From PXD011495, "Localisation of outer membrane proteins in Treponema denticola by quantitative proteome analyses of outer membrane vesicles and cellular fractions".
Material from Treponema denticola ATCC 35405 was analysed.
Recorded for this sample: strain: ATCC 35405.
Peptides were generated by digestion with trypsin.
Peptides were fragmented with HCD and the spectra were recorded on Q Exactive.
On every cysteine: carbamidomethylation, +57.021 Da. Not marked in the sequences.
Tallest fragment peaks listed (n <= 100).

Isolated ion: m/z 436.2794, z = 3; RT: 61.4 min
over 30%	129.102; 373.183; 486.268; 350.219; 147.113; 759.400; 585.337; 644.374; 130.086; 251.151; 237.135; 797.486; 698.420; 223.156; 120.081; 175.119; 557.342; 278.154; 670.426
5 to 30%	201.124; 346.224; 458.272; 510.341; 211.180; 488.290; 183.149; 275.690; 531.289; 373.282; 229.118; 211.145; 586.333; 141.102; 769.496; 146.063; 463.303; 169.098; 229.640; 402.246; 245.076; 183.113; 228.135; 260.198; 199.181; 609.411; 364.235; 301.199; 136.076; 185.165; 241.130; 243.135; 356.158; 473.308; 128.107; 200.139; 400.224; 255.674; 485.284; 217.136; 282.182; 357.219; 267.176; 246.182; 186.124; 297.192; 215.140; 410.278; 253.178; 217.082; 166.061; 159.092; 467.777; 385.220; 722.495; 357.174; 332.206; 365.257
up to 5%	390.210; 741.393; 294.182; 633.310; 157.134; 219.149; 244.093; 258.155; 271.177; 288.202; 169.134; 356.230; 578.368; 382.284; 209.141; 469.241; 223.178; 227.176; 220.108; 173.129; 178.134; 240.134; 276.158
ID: TRDIVLVHLLK
Posterior probability: 99%
Molecular formula: C60H107N17O15
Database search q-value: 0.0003
Protein match: Asparaginase (TDE_0198, Q73R93)
Neutral mass: 1305.816 Da
Identified fragments: {"129.102": "y1-H2O", "130.086": "y1-NH3", "147.113": "y1", "241.130": "b2-NH3", "255.674": "y4²⁺", "258.155": "b2", "260.198": "y2", "350.219": "internal-LVH", "356.158": "b3-NH3", "364.235": "internal-HLL", "373.183": "b3", "373.282": "y3", "385.220": "internal-RDI", "458.272": "a4", "463.303": "internal-LVHL", "467.777": "b8²⁺", "469.241": "b4-NH3", "486.268": "b4", "510.341": "y4", "557.342": "a5", "585.337": "b5", "609.411": "y5", "670.426": "a6", "698.420": "b6", "722.495": "y6", "769.496": "a7", "797.486": "b7"}